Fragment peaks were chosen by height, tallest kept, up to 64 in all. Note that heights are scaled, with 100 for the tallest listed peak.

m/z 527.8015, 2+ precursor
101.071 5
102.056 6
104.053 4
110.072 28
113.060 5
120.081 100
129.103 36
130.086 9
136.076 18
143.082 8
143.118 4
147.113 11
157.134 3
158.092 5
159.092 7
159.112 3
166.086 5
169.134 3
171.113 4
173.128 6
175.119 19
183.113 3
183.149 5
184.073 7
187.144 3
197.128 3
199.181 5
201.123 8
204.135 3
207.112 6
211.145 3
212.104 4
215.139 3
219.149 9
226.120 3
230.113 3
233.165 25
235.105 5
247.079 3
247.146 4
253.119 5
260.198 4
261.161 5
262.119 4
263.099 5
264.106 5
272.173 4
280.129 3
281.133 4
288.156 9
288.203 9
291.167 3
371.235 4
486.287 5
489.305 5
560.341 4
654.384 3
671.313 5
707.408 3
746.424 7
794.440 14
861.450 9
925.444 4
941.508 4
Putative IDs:
* IFSFATQLK	99%
Modifications: none; Chemical formula: C51H79N11O13; Precursor error: +2.4 ppm; Bonds covered: 7 of 8; Order not fixed by the main ion series: T6-Q7
Matched peaks:
120.081 → imm. F
129.103 → y1-H2O
233.165 → a2
794.440 → y7
147.113 → y1
130.086 → y1-NH3
101.071 → imm. Q
261.161 → b2
489.305 → y4
260.198 → y2
371.235 → y3-NH3
941.508 → y8
560.341 → y5
707.408 → y6

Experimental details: The sample under study is from Drosophila melanogaster. Peptides were produced with trypsin as the protease. Measured on Q Exactive (HCD).